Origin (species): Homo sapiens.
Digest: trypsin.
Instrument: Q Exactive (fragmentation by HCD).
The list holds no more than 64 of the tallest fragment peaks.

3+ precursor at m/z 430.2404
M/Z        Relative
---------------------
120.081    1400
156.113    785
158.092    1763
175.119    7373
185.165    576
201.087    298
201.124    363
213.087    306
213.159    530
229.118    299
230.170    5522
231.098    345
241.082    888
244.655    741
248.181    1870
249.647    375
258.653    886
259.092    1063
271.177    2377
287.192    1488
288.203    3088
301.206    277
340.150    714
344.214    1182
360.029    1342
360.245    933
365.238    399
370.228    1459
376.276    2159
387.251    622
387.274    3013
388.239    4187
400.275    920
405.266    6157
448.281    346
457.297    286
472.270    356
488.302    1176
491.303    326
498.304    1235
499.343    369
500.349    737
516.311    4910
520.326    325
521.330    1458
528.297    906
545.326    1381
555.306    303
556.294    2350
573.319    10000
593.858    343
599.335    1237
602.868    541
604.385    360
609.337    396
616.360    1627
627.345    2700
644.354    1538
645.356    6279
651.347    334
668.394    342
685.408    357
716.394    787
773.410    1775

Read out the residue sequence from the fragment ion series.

Precursor record: m/z 430.2404 | charge 3+ | neutral mass 1287.699 Da.

We read the y series from the C-terminus, starting from water plus a proton (19.018):
y1 175.119: +156.101 = R
y2 288.203: +113.084 = L/I
y3 387.274: +99.071 = V
y4 516.311: +129.037 = E
y5 645.356: +129.045 = E
y6 716.394: +71.038 = A
Difference between MH+ and the last y ion: 572.31 = residues left unassigned

The b series goes from the N-terminus, and its starting value is a proton (1.007):
b1 287.192: +286.185 = G with the terminal +229.16
b2 388.239: +101.047 = T
b4 573.319: +185.080 = a gap that may be A + N, or G + Q (this step gives no order)
b5 644.354: +71.035 = A

From these steps alone: (+229.16)-GT<185.080>AEEVLR. Any L could be I.

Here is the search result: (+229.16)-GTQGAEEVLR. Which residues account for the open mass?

Gap 185.080 -> QG (185.080)
Calculated mass 1287.699 Da; observed 1287.699 Da.

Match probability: 0.99
Marked peaks: 175.119 = y1, 288.203 = y2, 387.274 = y3, 516.311 = y4, 645.356 = y5, 716.394 = y6, 287.192 = b1, 388.239 = b2, 573.319 = b4, 644.354 = b5, 158.092 = y1-NH3, 271.177 = y2-NH3, 498.304 = y4-H2O, 627.345 = y5-H2O, 370.228 = b2-H2O, 555.306 = b4-H2O, 556.294 = b4-NH3, 360.245 = a2, 488.302 = a3, 545.326 = a4, 616.360 = a5, 185.165 = int. VL-CO, 201.087 = int. AE, 201.124 = int. EV-CO, 213.159 = int. VL, 229.118 = int. EV, 231.098 = int. EE-CO, 241.082 = int. EE-H2O, 259.092 = int. EE, 230.170 = tag ion